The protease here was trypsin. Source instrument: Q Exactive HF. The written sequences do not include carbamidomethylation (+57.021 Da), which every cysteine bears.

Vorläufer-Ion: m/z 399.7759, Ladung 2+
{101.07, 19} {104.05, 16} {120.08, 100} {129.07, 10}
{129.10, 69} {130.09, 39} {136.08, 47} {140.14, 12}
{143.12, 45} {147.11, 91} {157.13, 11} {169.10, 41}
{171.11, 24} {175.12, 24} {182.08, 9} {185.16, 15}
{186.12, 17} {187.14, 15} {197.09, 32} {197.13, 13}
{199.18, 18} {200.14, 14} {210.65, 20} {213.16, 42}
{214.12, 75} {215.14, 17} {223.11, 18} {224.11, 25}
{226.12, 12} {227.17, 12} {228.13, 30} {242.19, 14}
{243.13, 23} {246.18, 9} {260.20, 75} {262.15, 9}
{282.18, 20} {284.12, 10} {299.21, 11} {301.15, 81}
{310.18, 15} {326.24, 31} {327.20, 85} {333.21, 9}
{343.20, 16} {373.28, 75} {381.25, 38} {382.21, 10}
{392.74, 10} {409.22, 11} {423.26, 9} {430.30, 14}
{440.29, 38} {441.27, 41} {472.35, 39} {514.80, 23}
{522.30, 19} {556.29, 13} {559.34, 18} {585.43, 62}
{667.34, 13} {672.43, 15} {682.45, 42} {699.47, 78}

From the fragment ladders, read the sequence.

Precursor m/z = 399.7759, charge = 2+, neutral mass = 797.537 Da.

y series, C-terminal residue first, counted from water plus a proton (19.018):
y1 147.11: +128.09 = K
y2 260.20: +113.09 = L/I
y3 373.28: +113.08 = L/I
y4 472.35: +99.07 = V
y5 585.43: +113.08 = L/I
y6 699.47: +114.04 = N
From the final y ion to the full peptide (MH+): 99.07 = V

b series, N-terminal end first, starting from the mass of a proton (1.007):
b2 214.12: +213.11 = a gap that may be G + R, or N + V (this step gives no order)
b3 327.20: +113.08 = L/I

Match: VNLVIIK, calculated mass 797.537 Da. Caveat: nothing in these steps tells L from I.

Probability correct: 99%
Fragment annotation:
147.11,y(1)
260.20,y(2)
373.28,y(3)
472.35,y(4)
585.43,y(5)
699.47,y(6)
214.12,b(2)
327.20,b(3)
129.10,y(1)-H2O
130.09,y(1)-NH3
242.19,y(2)-H2O
682.45,y(6)-NH3
197.09,b(2)-NH3
310.18,b(3)-NH3
186.12,a(2)
299.21,a(3)
326.24,internal LVI
440.29,internal NLVI